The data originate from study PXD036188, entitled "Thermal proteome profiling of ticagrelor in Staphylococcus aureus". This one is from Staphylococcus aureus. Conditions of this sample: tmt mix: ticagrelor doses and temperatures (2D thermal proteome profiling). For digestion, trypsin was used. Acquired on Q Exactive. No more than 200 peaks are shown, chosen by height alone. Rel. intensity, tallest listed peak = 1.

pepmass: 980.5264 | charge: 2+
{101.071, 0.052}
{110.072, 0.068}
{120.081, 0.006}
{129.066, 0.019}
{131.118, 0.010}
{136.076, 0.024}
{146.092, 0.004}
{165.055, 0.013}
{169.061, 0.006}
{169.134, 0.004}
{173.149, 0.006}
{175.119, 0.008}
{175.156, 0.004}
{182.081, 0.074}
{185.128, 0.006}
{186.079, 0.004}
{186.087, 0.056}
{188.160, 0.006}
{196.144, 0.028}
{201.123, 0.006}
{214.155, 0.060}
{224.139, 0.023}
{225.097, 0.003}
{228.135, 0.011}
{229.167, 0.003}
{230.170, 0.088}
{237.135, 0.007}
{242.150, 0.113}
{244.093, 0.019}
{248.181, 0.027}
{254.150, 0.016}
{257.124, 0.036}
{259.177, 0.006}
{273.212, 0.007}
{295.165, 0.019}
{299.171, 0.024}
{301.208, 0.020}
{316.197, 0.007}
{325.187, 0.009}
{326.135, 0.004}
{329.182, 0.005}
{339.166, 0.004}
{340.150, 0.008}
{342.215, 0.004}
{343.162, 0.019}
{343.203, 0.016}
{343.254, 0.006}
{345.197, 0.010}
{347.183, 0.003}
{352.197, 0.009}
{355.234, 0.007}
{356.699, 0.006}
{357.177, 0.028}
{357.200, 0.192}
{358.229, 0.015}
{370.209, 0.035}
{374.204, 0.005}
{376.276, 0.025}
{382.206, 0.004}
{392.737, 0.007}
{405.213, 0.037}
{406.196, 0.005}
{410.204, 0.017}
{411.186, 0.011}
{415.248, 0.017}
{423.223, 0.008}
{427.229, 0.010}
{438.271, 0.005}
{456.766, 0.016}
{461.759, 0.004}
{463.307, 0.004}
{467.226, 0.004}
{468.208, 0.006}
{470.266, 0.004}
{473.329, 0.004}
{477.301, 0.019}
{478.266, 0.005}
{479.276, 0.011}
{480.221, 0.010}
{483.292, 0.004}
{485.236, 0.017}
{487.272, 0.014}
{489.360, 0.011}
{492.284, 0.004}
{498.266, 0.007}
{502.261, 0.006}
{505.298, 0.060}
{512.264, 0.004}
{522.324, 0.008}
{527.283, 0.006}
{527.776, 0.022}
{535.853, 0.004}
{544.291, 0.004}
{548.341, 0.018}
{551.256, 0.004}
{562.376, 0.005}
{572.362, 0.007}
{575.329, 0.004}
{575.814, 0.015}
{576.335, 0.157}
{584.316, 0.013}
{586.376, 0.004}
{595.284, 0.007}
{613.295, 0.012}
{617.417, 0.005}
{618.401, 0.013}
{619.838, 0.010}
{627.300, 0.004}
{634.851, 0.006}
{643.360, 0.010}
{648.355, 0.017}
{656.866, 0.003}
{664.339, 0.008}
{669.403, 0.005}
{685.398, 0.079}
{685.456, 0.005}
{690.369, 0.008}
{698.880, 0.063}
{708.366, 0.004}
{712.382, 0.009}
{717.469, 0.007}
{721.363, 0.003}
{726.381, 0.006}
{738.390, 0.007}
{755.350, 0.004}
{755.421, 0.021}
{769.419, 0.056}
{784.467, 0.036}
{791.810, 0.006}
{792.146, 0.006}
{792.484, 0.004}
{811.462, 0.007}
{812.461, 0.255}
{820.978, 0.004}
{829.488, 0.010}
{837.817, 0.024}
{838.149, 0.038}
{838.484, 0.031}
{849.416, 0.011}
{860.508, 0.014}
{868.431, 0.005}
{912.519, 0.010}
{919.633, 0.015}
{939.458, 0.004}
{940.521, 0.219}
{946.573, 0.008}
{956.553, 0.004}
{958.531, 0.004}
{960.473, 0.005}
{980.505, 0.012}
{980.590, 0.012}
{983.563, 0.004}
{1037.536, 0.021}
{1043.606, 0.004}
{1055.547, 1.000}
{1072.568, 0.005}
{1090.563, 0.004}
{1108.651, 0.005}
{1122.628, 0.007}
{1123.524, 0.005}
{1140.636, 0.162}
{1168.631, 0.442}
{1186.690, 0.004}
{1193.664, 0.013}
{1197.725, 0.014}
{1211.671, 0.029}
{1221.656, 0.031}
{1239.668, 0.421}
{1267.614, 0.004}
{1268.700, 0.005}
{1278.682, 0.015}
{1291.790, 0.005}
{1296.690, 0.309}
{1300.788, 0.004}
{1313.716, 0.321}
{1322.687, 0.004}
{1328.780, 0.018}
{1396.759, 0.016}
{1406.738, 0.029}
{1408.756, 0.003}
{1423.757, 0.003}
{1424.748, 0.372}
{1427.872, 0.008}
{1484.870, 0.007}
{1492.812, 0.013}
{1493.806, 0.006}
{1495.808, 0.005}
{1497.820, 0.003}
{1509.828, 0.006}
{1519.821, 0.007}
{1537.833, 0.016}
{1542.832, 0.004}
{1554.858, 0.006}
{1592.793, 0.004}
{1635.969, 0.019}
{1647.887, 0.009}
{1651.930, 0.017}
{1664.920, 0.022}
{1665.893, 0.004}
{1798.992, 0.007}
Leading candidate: [TMT6plex]-AGFAHVQDLAGQIQIY, 99%
Share of listed intensity explained: 71% | Cleavages seen: 14 of 15 | Measured neutral mass: 1959.038 Da | Residues the ladder does not order: H5-V6
Annotation: 101.071 [imm. Q]; 110.072 [imm. H]; 120.081 [imm. F]; 129.066 [int AG]; 136.076 [imm. Y]; 182.081 [y1]; 185.128 [int LA]; 186.087 [int GQ]; 214.155 [int QI-CO]; 228.135 [int VQ]; 230.170 [cleaved tag]; 237.135 [int HV]; 242.150 [int QI]; 244.093 [int QD]; 257.124 [int AGQ]; 273.212 [a1]; 295.165 [y2]; 299.171 [int GQI]; 301.208 [b1]; 343.162 [int VQD]; 355.234 [int IQI]; 357.177 [int QDL]; 358.229 [b2]; 370.209 [int QIQ]; 405.213 [y3-H2O]; 406.196 [y3-NH3]; 423.223 [y3]; 427.229 [int GQIQ]; 477.301 [a3]; 480.221 [int HVQD]; 483.292 [int QIQI]; 505.298 [b3]; 548.341 [a4]; 575.814 [b9-H2O^2]; 576.335 [b4]; 769.419 [b13^2]; 784.467 [a6]; 812.461 [b6]; 912.519 [a7]; 940.521 [b7]; 1037.536 [b8-H2O]; 1055.547 [b8]; 1140.636 [a9]; 1168.631 [b9]; 1211.671 [a10]; 1221.656 [b10-H2O]; 1239.668 [b10]; 1268.700 [a11]; 1278.682 [b11-H2O]; 1296.690 [b11]; 1396.759 [a12]; 1406.738 [b12-H2O]; 1424.748 [b12]; 1519.821 [b13-H2O]; 1537.833 [b13]; 1647.887 [b14-H2O]; 1665.893 [b14]